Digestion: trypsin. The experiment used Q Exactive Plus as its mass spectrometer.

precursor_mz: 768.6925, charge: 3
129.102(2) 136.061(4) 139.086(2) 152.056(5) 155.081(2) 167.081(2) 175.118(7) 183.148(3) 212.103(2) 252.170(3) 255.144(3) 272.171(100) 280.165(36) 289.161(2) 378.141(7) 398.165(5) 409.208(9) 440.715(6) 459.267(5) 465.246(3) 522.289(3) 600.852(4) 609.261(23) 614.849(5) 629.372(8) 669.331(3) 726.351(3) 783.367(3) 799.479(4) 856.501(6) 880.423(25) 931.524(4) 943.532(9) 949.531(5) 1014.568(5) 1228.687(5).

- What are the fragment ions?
  - y1 +R, 175.12
- y2 +P, 272.17
- y7, 669.33
- y8 +G, 726.35
- y9 +G, 783.37
- y10 +P, 880.42
- y10++, 440.72
- b3 +S[+79.9663]PL, 378.14
- y2-NH3, 255.14
- b2-H3PO4, 167.08
- b3-H3PO4, 280.17
- b4-H3PO4, 409.21
- b5-H3PO4, 522.29
- b9-H3PO4, 949.53
- internal PG, 155.08
- internal PGG, 212.10
- internal PGAGD, 398.17

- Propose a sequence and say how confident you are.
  {"S[+79.9663]PLELGEKLS[+79.9663]PLPGGPGAGDPR": "firm, 99%"}